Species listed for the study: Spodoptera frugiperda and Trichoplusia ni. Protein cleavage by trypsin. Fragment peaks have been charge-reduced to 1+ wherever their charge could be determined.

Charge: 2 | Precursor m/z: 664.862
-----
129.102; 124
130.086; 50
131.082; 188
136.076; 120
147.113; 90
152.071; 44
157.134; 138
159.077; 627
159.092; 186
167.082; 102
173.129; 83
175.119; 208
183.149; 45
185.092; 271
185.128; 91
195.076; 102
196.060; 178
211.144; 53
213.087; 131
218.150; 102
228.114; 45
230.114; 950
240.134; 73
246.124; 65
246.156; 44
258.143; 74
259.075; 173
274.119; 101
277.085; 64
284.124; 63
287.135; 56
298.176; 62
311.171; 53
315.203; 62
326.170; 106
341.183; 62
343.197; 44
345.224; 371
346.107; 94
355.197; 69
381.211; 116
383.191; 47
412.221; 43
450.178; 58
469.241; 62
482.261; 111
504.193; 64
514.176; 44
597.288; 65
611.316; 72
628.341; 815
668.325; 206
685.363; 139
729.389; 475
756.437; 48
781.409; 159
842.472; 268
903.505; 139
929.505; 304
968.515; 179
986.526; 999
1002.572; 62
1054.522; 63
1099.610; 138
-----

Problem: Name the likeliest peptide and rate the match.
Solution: SAALGSLTPADVAR, firm

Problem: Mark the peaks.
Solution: 175.119 = y(1) | 246.156 = y(2) | 345.224 = y(3) | 628.341 = y(6) | 729.389 = y(7) | 842.472 = y(8) | 929.505 = y(9) | 986.526 = y(10) | 1099.610 = y(11) | 159.077 = b(2) | 230.114 = b(3) | 343.197 = b(4) | 611.316 = y(6)-17 | 968.515 = y(10)-18 | 469.241 = b(6)-18 | 131.082 = a(2) | 315.203 = a(4) | 157.134 = internal AL-28 | 185.128 = internal AL | 240.134 = internal LGS-18 | 258.143 = internal LGS | 284.124 = internal PAD | 383.191 = internal PADV

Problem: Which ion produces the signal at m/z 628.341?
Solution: m/z 628.341 is labelled y(6), which refers to the last 6 residues (PADVAR), charge 1+.

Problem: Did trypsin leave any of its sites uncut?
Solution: Count: 0.